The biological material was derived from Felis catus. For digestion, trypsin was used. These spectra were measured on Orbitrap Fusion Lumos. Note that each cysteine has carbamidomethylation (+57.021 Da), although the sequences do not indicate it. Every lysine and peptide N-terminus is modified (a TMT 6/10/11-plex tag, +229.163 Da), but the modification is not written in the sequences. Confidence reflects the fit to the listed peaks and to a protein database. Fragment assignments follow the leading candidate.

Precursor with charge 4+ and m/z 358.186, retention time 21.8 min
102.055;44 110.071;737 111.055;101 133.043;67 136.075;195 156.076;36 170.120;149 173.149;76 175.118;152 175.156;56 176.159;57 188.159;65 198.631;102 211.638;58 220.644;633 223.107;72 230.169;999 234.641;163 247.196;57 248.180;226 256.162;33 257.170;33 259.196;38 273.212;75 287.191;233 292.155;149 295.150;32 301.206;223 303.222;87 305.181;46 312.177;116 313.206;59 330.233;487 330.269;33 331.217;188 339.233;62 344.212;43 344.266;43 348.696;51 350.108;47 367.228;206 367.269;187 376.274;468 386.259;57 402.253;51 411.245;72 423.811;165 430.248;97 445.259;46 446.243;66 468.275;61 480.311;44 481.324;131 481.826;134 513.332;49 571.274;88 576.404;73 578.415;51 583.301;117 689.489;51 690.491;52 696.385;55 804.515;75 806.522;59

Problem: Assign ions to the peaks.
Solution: 102.055 imm E | 110.071 imm H | 133.043 imm C(cam) | 136.075 imm Y | 175.118 y1 | 230.169 intact tag | 295.150 y2-17 | 305.181 b3^2+ | 312.177 y2 | 339.233 a1 | 348.696 b4^2+ | 367.228 b1 | 411.245 y3 | 480.311 b2 | 571.274 y4 | 696.385 b4

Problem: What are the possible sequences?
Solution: HLESYCVHR
Certainty: 0.99

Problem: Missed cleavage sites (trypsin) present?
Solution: None were missed.